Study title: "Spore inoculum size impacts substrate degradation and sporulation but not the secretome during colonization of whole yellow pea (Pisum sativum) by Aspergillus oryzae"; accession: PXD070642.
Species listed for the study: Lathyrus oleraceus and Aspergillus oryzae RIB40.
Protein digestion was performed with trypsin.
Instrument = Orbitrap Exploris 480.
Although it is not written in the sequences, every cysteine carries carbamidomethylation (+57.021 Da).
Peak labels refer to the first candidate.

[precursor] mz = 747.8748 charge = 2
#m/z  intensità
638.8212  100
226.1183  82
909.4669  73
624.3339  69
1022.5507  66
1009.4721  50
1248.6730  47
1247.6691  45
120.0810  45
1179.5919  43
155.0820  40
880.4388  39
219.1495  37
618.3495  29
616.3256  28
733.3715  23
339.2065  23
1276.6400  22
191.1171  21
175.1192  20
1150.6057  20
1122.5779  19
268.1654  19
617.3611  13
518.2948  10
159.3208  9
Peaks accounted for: y1 +R (175.1192); y5 (618.3495); y6 +D (733.3715); y7 +F (880.4388); y8 +E (1009.4721); y9 +L (1122.5779); y10 +G (1179.5919); y11 +P (1276.6400); y11(2+) (638.8212); a2 (191.1171); PG internal (155.0820); APG internal (226.1183); PGL internal (268.1654); APGL internal (339.2065); imm(F) (120.0810)
Potential peptides: {"FAPGLEFDACLVR": 0.99}
Elemental formula: C68H103N17O19S | Matched intensity: 58% | Bonds covered: 8 of 12 | Protein match: Guanine deaminase (AO090023000256, Q2UHY8) | Residues: 395-407 | Neutral mass: 1493.735 Da | Stretches of unproven order: F1-A2, A9-V12
Further peaks fit a co-eluting peptide: VFPQLYEVELTR, charge 2, m/z 747.40; its peaks: y4 (518.2948); y5 (617.3611); y7 (909.4669); y8 (1022.5507); y10 (1247.6691)